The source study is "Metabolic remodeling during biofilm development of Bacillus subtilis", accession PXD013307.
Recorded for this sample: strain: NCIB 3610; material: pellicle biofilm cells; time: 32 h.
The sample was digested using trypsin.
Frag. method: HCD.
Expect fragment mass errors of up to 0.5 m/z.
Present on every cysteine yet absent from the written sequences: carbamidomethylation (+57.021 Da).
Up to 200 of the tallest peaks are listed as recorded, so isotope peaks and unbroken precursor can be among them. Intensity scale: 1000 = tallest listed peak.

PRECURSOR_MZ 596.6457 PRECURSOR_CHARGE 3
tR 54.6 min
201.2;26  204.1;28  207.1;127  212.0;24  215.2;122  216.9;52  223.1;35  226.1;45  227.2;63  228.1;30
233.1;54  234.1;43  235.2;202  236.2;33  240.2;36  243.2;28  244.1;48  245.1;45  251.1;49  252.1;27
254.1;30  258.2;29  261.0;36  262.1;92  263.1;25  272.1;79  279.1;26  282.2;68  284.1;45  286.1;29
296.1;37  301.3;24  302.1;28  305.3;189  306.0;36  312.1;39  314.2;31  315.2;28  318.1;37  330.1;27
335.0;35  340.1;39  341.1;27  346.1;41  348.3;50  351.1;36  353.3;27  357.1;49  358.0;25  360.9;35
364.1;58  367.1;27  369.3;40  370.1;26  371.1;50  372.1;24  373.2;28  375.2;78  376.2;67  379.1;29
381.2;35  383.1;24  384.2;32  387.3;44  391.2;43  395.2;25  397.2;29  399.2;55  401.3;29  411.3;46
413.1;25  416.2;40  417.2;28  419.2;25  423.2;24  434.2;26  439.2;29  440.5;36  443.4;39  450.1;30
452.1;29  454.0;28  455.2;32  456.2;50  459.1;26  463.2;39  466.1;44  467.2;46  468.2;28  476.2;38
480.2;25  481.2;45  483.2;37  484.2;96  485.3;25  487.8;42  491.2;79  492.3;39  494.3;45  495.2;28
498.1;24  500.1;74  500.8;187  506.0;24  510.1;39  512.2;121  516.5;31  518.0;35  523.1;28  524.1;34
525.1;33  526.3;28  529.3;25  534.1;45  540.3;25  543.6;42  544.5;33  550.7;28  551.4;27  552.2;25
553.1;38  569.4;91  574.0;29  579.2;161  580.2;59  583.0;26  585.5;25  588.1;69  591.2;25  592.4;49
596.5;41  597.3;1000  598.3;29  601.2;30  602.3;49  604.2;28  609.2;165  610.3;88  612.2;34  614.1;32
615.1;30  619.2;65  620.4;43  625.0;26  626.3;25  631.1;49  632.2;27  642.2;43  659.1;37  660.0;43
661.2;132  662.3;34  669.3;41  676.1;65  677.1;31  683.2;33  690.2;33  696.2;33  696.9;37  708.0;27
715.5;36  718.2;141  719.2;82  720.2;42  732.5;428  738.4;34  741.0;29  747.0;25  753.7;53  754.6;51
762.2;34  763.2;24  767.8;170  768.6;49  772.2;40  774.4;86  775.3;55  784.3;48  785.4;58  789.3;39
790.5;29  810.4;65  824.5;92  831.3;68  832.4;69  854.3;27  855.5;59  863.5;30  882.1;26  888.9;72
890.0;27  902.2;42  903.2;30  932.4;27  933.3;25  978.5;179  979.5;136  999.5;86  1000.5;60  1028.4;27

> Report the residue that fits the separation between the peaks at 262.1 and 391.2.
Between the peaks lies a gap of 129.1, matching glutamate (E), for which the residue mass is 129.0.

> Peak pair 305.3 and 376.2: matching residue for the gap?
gap=70.9; residue=alanine (A); residue mass=71.0

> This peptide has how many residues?
A total of 17 residues.

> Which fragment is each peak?
y3 at 305.3; y7 at 718.2; b2 at 262.1; y10 at 999.5; y7 isotope at 719.2; y5 at 491.2; y4 at 376.2; y10 isotope at 1000.5; y6-NH3 at 602.3; b2-H2O at 244.1; b3 at 391.2; y8++ at 416.2; b7 at 789.3; b3-H2O at 373.2

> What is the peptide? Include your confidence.
FNEDGLIPAIVQDAASK
Conf.: confident, 99%

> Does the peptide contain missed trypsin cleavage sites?
Zero missed sites.

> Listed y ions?
y3, y4, y5, y7, y8 and y10.

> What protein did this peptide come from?
Histidine biosynthesis bifunctional protein HisIE (hisI, O34912), residues 9 to 25.